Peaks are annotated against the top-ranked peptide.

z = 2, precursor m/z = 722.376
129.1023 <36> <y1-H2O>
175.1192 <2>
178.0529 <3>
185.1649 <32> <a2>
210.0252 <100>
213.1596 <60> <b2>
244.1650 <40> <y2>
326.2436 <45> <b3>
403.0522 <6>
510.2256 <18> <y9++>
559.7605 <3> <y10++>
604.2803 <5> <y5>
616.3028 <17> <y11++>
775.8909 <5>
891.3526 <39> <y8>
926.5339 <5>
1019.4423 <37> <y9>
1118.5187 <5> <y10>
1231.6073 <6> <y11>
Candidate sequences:
  IVLVKGDDAC(+57.02)EPK - 0.99
Modifications: carbamidomethylation on C10
Matched intensity: 74%
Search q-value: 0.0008

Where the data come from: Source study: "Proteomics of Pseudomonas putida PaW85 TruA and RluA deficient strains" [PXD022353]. Derived from Pseudomonas putida KT2440. Recorded for this sample: strain: PaW85 (KT2440 isogenic); material: whole cells; genotype: truA deletion; medium: M9 glucose + casamino acids; time: mid-log phase. Enzyme: trypsin. Data were collected on LTQ Orbitrap XL.